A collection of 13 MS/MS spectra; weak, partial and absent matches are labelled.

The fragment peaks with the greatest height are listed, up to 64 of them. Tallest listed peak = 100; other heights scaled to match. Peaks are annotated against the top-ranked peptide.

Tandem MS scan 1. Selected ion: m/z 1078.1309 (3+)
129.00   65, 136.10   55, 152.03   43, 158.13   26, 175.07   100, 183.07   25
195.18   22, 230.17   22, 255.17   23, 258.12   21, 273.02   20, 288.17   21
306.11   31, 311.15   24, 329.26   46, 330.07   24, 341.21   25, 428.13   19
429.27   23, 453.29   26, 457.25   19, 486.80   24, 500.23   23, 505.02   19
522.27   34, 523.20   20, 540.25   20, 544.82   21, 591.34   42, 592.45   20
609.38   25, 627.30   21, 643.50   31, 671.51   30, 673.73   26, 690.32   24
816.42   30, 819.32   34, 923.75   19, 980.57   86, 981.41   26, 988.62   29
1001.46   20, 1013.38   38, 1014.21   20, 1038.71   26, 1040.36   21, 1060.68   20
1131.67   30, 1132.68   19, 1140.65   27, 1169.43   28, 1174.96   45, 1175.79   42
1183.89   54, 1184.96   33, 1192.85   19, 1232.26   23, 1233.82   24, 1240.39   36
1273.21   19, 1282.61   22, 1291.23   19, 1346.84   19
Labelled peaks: nothing assigned
Top candidate: no reliable match
Measured neutral mass: 3231.371 Da

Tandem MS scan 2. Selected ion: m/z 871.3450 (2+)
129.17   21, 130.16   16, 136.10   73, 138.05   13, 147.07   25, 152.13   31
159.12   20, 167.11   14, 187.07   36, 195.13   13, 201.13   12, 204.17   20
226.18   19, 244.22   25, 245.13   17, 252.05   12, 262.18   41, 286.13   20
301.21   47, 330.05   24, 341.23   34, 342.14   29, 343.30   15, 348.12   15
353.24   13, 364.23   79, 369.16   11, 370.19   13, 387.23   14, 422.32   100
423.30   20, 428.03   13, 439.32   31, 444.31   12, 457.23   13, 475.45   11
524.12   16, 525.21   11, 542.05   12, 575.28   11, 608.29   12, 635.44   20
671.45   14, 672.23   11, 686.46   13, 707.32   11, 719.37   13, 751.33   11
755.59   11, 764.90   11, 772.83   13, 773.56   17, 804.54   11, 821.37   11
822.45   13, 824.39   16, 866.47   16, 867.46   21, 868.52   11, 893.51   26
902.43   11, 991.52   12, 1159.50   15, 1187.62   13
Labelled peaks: 147.07 -> y1 | 204.17 -> y2 | 301.21 -> y3 | 751.33 -> y7 | 187.07 -> b2 | 286.13 -> b3 | 387.23 -> b4 | 824.39 -> b8 | 129.17 -> y1-18 | 370.19 -> y4-98 | 457.23 -> y5-98 | 369.16 -> b4-18 | 159.12 -> a2 | 1159.50 -> a11 | 822.45 -> prec-98^2+
Top candidate: DAVTEGNHS[Phospho]PVSS[Phospho]PGK
Confidence in the match: probable
Alternatives: DAVTEGNHS[Phospho]PVS[Phospho]SPGK (outside chance)
Too few site-determining ions to place the modification firmly.
Molecular formula: C65H106N20O32P2 | Share of listed intensity explained: 23% | Measured neutral mass: 1740.675 Da

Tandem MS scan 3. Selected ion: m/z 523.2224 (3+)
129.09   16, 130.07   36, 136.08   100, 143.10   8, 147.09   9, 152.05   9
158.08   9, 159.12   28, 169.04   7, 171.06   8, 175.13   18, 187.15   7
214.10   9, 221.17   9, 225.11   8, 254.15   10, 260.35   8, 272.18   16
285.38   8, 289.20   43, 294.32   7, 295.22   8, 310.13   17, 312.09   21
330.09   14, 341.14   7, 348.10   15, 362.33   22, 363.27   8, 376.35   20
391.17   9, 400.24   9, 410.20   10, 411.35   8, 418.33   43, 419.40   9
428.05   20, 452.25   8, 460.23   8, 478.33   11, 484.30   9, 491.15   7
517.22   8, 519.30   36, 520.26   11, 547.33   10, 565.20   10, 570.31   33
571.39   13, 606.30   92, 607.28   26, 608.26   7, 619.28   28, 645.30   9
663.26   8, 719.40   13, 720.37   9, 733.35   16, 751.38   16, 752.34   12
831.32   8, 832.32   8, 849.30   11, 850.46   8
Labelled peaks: 175.13 -> y1 | 289.20 -> y3 | 418.33 -> y4 | 519.30 -> y5 | 260.35 -> y5^2+ | 606.30 -> y6 | 719.40 -> y7 | 663.26 -> b6 | 849.30 -> b7 | 158.08 -> y1-17 | 272.18 -> y3-17 | 400.24 -> y4-18 | 254.15 -> b3-98 | 391.17 -> b4-98 | 478.33 -> b5-98 | 565.20 -> b6-98 | 751.38 -> b7-98 | 831.32 -> b7-18 | 376.35 -> b7-98^2+ | 159.12 -> immonium W | 419.40 -> y4 13C | 520.26 -> y5 13C | 607.28 -> y6 13C | 850.46 -> b7 13C
Top candidate: S[Phospho]PSHSSWLSTEGGR
Confidence in the match: favoured
Alternatives: SPS[Phospho]HSSWLSTEGGR (outside chance)
Too few site-determining ions to place the modification firmly.
Measured neutral mass: 1566.645 Da

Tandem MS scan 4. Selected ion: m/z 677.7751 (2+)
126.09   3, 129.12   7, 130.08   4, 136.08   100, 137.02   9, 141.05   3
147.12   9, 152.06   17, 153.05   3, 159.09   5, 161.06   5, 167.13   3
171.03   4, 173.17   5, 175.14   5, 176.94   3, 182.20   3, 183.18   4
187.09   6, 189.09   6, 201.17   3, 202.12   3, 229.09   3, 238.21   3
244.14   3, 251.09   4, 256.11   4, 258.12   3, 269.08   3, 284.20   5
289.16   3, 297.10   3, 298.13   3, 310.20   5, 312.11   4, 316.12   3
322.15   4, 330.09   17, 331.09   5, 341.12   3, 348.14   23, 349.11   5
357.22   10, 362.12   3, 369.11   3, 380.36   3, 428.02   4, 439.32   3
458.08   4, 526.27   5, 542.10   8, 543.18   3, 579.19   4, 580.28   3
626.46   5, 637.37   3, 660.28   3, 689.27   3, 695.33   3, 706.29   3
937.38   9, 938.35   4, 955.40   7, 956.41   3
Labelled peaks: 147.12 -> y1 | 310.20 -> y2 | 439.32 -> y3 | 189.09 -> b2 | 526.27 -> b5 | 129.12 -> y1-18 | 637.37 -> y5-18 | 955.40 -> y9-98 | 171.03 -> b2-18 | 284.20 -> b3-18 | 341.12 -> b4-18 | 689.27 -> b8-98 | 161.06 -> a2 | 136.08 -> immonium Y | 956.41 -> y9-98 13C
Top candidate: TSIGS[Phospho]SSSEEYK
Confidence in the match: outside chance
Alternatives: TS[Phospho]IGSSSSEEYK (outside chance); T[Phospho]SIGSSSSEEYK (outside chance); TSIGSSSS[Phospho]EEYK (outside chance)
Too few site-determining ions to place the modification firmly.
Measured neutral mass: 1353.536 Da

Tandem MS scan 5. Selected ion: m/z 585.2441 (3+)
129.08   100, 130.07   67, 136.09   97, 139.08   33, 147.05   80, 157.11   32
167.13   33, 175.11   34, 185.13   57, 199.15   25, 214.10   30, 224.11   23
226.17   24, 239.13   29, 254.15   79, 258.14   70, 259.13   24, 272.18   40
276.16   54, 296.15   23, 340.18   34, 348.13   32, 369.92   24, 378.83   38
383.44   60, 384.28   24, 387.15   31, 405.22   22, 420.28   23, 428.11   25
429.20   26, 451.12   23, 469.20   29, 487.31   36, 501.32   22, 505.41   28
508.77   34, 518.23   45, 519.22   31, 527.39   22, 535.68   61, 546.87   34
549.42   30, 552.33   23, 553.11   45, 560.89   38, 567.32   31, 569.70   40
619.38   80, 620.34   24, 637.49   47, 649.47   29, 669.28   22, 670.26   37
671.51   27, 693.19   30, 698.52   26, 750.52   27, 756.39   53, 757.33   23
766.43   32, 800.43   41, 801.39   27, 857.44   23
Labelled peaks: 147.05 -> y1 | 276.16 -> y2 | 405.22 -> y3 | 518.23 -> y4 | 619.38 -> y5 | 756.39 -> y6 | 857.44 -> y7 | 429.20 -> y7^2+ | 637.49 -> y11^2+ | 129.08 -> y1-18 | 501.32 -> y4-17 | 420.28 -> y7-18^2+ | 167.13 -> b2-98 | 254.15 -> b3-98 | 670.26 -> b7-98 | 569.70 -> b11-98^2+ | 620.34 -> y5 13C | 757.33 -> y6 13C
Top candidate: S[Phospho]PSESAEETHTLEEK
Confidence in the match: uncertain
Alternatives: SPS[Phospho]ESAEETHTLEEK (outside chance); SPSES[Phospho]AEETHTLEEK (outside chance); SPSESAEET[Phospho]HTLEEK (outside chance)
Too few site-determining ions to place the modification firmly.
Measured neutral mass: 1752.710 Da

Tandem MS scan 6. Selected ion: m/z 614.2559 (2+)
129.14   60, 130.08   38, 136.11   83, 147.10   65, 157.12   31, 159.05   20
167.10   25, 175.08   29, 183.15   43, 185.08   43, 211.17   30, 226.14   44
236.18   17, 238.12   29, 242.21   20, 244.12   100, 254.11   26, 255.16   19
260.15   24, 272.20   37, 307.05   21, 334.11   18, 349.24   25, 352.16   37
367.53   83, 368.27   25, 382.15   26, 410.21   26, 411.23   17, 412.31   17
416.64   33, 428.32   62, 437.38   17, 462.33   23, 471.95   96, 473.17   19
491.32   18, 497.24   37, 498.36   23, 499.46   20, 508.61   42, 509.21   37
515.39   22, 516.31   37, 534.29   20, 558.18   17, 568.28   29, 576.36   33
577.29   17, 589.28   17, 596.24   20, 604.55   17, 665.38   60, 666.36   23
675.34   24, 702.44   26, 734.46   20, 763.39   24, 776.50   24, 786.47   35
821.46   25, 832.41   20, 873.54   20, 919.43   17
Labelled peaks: 147.10 -> y1 | 244.12 -> y2 | 428.32 -> y4 | 763.39 -> y7 | 382.15 -> y7^2+ | 211.17 -> b2 | 129.14 -> y1-18 | 226.14 -> y2-18 | 410.21 -> y4-18 | 497.24 -> y5-98 | 568.28 -> y6-98 | 665.38 -> y7-98 | 832.41 -> y8-98 | 919.43 -> y9-98 | 702.44 -> b7-98 | 183.15 -> a2
Top candidate: LPSS[Phospho]PAS[Phospho]PSPK
Confidence in the match: probable
Alternatives: LPS[Phospho]SPAS[Phospho]PSPK (outside chance); LPSS[Phospho]PASPS[Phospho]PK (outside chance)
Too few site-determining ions to place the modification firmly.
Molecular formula: C47H80N12O22P2 | Share of listed intensity explained: 33% | Measured neutral mass: 1226.497 Da

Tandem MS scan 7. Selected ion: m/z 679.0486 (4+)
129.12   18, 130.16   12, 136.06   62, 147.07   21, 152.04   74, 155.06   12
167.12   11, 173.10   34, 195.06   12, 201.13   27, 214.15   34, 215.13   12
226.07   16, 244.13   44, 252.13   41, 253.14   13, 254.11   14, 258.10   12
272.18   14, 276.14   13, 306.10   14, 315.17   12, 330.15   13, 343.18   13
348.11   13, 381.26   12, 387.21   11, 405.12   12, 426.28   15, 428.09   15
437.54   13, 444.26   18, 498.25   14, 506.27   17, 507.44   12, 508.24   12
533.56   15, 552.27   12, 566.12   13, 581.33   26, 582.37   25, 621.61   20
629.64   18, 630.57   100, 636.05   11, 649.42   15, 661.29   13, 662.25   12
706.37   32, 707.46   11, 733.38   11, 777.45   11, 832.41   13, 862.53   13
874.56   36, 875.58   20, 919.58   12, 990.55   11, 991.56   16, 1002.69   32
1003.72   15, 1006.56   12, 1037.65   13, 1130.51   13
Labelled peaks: 147.07 -> y1 | 276.14 -> y2 | 405.12 -> y3 | 506.27 -> y4 | 706.37 -> y6 | 777.45 -> y7 | 874.56 -> y8 | 1002.69 -> y9 | 1037.65 -> y19^2+ | 201.13 -> b2 | 315.17 -> b3 | 444.26 -> b4 | 129.12 -> y1-18 | 387.21 -> y3-18 | 173.10 -> a2 | 707.46 -> y6 13C | 875.58 -> y8 13C | 1003.72 -> y9 13C
Top candidate: AENEVPS[Phospho]PASSHHSSNQPASLTEEK
Confidence in the match: uncertain
Alternatives: AENEVPSPAS[Phospho]SHHSSNQPASLTEEK (outside chance); AENEVPSPASSHHSS[Phospho]NQPASLTEEK (outside chance); AENEVPSPASS[Phospho]HHSSNQPASLTEEK (outside chance)
Too few site-determining ions to place the modification firmly.
Measured neutral mass: 2712.165 Da

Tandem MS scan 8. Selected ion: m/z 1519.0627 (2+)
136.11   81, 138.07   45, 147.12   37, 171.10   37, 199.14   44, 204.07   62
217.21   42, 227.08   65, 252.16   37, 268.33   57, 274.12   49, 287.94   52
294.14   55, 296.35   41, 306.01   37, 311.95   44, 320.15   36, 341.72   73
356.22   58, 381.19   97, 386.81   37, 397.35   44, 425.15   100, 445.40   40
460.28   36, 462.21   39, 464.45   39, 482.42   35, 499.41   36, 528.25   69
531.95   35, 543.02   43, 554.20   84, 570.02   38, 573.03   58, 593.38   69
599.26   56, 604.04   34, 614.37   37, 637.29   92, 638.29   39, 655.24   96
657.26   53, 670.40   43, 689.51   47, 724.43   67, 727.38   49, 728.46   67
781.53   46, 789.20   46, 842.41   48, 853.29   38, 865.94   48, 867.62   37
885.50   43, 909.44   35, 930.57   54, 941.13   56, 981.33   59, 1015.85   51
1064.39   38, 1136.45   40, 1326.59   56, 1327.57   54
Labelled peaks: 147.12 -> y1 | 294.14 -> y2 | 381.19 -> y3 | 528.25 -> y4 | 599.26 -> y5 | 670.40 -> y6 | 727.38 -> y7 | 842.41 -> y8 | 1326.59 -> y12 | 728.46 -> y13^2+ | 227.08 -> b2 | 356.22 -> b3 | 655.24 -> b6-98 | 199.14 -> a2 | 1327.57 -> y12 13C
Top candidate: [Gln->pyro-Glu]-QDEDS[Phospho]DSEMGPPTEEPEEEDGAAFSFK via the M+1 peak
Confidence in the match: uncertain
Alternatives: [Gln->pyro-Glu]-QDEDSDS[Phospho]EMGPPTEEPEEEDGAAFSFK via the M+1 peak (outside chance); [Gln->pyro-Glu]-QDEDSDSEMGPPT[Phospho]EEPEEEDGAAFSFK via the M+1 peak (outside chance)
Too few site-determining ions to place the modification firmly.
Measured neutral mass: 3036.111 Da (M+1 peak)

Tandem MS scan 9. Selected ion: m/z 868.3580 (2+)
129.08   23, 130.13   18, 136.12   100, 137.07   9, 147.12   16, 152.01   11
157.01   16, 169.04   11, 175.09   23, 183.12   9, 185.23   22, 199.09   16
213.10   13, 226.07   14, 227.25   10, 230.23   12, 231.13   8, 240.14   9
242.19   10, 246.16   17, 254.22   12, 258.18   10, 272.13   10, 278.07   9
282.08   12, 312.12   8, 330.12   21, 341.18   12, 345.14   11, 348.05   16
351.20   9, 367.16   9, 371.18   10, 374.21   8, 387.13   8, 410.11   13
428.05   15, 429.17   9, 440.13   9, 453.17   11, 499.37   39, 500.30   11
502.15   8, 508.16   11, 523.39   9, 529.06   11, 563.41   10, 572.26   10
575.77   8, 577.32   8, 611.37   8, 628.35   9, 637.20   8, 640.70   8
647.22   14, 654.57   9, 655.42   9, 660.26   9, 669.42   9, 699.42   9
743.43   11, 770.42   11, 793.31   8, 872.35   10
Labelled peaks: 147.12 -> y1 | 246.16 -> y2 | 345.14 -> y3 | 499.37 -> y5 | 628.35 -> y6 | 743.43 -> y7 | 872.35 -> y8 | 213.10 -> b2 | 387.13 -> b4 | 129.08 -> y1-18 | 611.37 -> y6-17 | 282.08 -> b3-18 | 637.20 -> b6-98 | 185.23 -> a2 | 272.13 -> a3 | 500.30 -> y5 13C
Top candidate: VLSST[Phospho]S[Phospho]EEDEPGVVK
Confidence in the match: outside chance
Alternatives: VLS[Phospho]ST[Phospho]SEEDEPGVVK (outside chance); VLS[Phospho]S[Phospho]TSEEDEPGVVK (outside chance); VLS[Phospho]STS[Phospho]EEDEPGVVK (outside chance)
Too few site-determining ions to place the modification firmly.
Measured neutral mass: 1734.701 Da

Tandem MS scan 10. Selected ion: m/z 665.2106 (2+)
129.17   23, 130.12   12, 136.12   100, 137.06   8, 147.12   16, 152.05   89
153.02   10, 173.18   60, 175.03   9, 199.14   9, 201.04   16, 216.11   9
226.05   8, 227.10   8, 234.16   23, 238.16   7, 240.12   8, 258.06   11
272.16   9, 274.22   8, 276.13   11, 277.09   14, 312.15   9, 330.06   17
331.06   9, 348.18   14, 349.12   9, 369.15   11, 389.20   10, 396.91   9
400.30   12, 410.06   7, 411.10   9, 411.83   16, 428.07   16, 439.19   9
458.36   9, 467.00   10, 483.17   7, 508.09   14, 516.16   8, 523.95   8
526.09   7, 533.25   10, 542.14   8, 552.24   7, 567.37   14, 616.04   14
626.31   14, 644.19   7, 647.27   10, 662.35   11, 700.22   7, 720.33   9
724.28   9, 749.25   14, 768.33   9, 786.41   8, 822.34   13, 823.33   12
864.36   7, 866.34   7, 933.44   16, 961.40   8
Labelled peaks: 147.12 -> y1 | 234.16 -> y2 | 201.04 -> b2 | 483.17 -> b4 | 866.34 -> b7 | 129.17 -> y1-18 | 216.11 -> y2-18 | 533.25 -> y5-98 | 662.35 -> y6-98 | 749.25 -> y7-98 | 864.36 -> y8-98 | 516.16 -> y9-98^2+ | 552.24 -> b5-18 | 768.33 -> b7-98 | 173.18 -> a2
Top candidate: SLS[Phospho]DSES[Phospho]DDSK
Confidence in the match: uncertain
Alternatives: SLS[Phospho]DS[Phospho]ESDDSK (uncertain)
Too few site-determining ions to place the modification firmly.
Measured neutral mass: 1328.407 Da

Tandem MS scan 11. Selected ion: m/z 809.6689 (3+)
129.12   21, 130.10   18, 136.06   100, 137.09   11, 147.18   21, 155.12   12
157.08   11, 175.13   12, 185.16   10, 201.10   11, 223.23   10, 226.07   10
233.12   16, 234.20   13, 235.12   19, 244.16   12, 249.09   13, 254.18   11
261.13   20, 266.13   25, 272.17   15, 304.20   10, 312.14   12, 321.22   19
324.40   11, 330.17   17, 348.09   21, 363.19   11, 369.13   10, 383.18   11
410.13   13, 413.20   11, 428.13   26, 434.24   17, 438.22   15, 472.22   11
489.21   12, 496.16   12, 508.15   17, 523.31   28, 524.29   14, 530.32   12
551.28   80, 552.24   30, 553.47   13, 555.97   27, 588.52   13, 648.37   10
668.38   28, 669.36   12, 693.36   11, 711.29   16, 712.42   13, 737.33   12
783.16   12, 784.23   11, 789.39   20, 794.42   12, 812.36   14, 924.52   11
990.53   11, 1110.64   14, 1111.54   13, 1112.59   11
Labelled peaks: 147.18 -> y1 | 234.20 -> y2 | 321.22 -> y3 | 434.24 -> y4 | 668.38 -> y6 | 266.13 -> b2 | 438.22 -> b4 | 551.28 -> b5 | 648.37 -> b6 | 924.52 -> b8 | 129.12 -> y1-18 | 304.20 -> y3-17 | 737.33 -> y7-98 | 249.09 -> b2-17 | 363.19 -> b3-18 | 523.31 -> a5 | 136.06 -> immonium Y | 552.24 -> b5 13C | 669.36 -> y6 13C
Top candidate: HQDGLPYIDDS[Phospho]PSSS[Phospho]PHLSSK
Confidence in the match: uncertain
Alternatives: HQDGLPYIDDSPS[Phospho]SS[Phospho]PHLSSK (outside chance); HQDGLPYIDDSPSS[Phospho]S[Phospho]PHLSSK (outside chance)
Too few site-determining ions to place the modification firmly.
Measured neutral mass: 2425.985 Da

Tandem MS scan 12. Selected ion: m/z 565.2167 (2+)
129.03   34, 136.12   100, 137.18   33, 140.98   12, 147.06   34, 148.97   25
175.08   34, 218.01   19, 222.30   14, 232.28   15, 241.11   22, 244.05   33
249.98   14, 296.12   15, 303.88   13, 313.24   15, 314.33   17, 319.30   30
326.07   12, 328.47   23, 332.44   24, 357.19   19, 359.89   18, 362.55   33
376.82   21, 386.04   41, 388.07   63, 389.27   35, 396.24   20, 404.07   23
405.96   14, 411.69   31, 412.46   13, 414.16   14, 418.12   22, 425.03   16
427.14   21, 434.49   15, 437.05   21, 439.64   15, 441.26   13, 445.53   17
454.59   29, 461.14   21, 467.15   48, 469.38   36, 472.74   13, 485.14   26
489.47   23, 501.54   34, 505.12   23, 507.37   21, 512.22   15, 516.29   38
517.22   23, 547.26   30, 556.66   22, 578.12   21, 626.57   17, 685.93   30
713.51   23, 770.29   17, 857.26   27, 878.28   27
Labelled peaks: 244.05 -> b3-18 | 147.06 -> a2 | 175.08 -> y1 or b2 | 319.30 -> y3 or b4 | 362.55 -> y6^2+ or b7^2+ | 386.04 -> b9-98^2+ or y8-98^2+ | 713.51 -> y7-98 or b8-98 | 770.29 -> b9-98 or y8-98 | 857.26 -> b10-98 or y9-98 | 516.29 -> prec-98^2+
Top candidate: SSSGST[Phospho]HSGSR
Confidence in the match: uncertain
Alternatives: SSSGSTHS[Phospho]GSR (outside chance); SSSGS[Phospho]THSGSR (outside chance)
Too few site-determining ions to place the modification firmly.
Measured neutral mass: 1128.419 Da

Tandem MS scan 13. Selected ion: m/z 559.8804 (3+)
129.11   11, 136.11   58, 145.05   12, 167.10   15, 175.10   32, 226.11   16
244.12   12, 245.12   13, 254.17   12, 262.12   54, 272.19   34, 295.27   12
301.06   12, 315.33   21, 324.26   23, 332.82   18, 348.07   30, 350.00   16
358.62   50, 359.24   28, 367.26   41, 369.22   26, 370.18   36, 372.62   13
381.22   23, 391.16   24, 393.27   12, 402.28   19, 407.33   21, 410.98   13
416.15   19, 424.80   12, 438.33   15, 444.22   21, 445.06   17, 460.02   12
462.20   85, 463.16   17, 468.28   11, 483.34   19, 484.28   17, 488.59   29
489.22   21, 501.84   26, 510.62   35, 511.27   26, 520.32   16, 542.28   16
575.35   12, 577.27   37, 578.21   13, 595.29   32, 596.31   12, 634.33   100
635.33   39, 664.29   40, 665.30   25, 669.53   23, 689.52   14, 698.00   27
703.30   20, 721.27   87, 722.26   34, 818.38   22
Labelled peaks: 175.10 -> y1 | 262.12 -> y2 | 391.16 -> y3 | 462.20 -> y4 | 577.27 -> y5 | 634.33 -> y6 | 721.27 -> y7 | 818.38 -> y8 | 145.05 -> b2 | 244.12 -> y2-18 | 245.12 -> y2-17 | 370.18 -> b4-98 | 542.28 -> b10-18^2+ | 444.22 -> y4-18 or y9-98^2+ | 595.29 -> b6-98 or b12-98^2+ | 703.30 -> b14-98^2+ or y7-18 | 463.16 -> y4 13C | 578.21 -> y5 13C | 635.33 -> y6 13C | 722.26 -> y7 13C
Top candidate: SGS[Phospho]RPQS[Phospho]PSGDAESR
Confidence in the match: favoured
Alternatives: S[Phospho]GSRPQS[Phospho]PSGDAESR (outside chance)
Too few site-determining ions to place the modification firmly.
Measured neutral mass: 1676.619 Da

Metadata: The biological material was derived from Mus musculus. Note that the instrument was Orbitrap Fusion Lumos. Fragment tolerance: 0.5 m/z.